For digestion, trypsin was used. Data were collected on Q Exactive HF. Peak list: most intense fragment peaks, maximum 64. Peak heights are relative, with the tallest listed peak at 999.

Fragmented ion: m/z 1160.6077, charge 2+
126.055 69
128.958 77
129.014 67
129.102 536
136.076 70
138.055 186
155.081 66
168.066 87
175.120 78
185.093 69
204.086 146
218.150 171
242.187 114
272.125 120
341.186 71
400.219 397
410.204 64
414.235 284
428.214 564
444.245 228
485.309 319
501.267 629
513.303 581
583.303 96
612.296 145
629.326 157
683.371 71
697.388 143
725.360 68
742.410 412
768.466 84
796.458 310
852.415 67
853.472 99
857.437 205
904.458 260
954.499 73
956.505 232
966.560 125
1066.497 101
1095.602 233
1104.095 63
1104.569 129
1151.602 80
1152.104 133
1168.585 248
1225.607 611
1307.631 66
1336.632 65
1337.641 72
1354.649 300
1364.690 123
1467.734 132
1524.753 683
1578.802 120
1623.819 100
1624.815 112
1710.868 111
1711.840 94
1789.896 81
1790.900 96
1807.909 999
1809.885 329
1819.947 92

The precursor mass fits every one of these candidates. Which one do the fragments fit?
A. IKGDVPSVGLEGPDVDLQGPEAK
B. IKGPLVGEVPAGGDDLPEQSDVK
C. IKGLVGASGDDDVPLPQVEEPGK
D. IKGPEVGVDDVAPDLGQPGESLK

A; IKGDVPSVGLEGPDVDLQGPEAK.

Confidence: almost certain, 99%
Peaks accounted for:
ion	m/z
y1-H2O+	129.102
internal-GP	155.081
internal-PS	185.093
y2+	218.150
b2+	242.187
internal-GDV	272.125
internal-KGDV	400.219
b4+	414.235
y4+	444.245
a5+	485.309
y5+	501.267
b5+	513.303
y6-NH3+	612.296
y6+	629.326
b7+	697.388
y14-H2O++	725.360
y7+	742.410
a8+	768.466
b8+	796.458
b9+	853.472
y8+	857.437
y18++	904.458
y9+	956.505
b10+	966.560
b11+	1095.602
precursor-H2O++	1151.602
precursor-H2O++ M+1	1152.104
y11+	1168.585
y12+	1225.607
y13-H2O+	1336.632
y13-H2O+ M+1	1337.641
y13+	1354.649
y14+	1467.734
y15+	1524.753
b16+	1578.802
y16+	1623.819
y16+ M+1	1624.815
y17+	1710.868
y18-H2O+	1789.896
y18-H2O+ M+1	1790.900
y18+	1807.909
b18+	1819.947